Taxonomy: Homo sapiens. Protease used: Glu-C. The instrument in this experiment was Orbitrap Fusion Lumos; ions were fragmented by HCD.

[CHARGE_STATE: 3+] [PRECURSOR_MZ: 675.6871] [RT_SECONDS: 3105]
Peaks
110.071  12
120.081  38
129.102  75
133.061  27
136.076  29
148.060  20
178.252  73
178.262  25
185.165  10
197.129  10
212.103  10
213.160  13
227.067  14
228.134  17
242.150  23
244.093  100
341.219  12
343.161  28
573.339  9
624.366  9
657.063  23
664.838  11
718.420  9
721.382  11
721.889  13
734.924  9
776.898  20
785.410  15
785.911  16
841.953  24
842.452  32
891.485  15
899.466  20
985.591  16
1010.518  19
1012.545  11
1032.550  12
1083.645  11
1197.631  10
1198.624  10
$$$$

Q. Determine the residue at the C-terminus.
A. Glutamate [E].

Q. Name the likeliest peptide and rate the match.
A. DQVIQLMNAIFSKKNFE
How sure: firm
Next best: none

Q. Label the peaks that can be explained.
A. imm. F 120.081, y1 148.060, b2-NH3 227.067, b2 244.093, internal QVI 341.219, b3 343.161, y11 2+ 664.838, y12 2+ 721.382, y12 2+ M+1 721.889, y13-NH3 2+ 776.898, y13 2+ 785.410, y13 2+ M+1 785.911, y14 2+ 841.953, y14 2+ M+1 842.452, y15 2+ 891.485, y7 899.466, y8 1012.545, y10 1197.631, y10 M+1 1198.624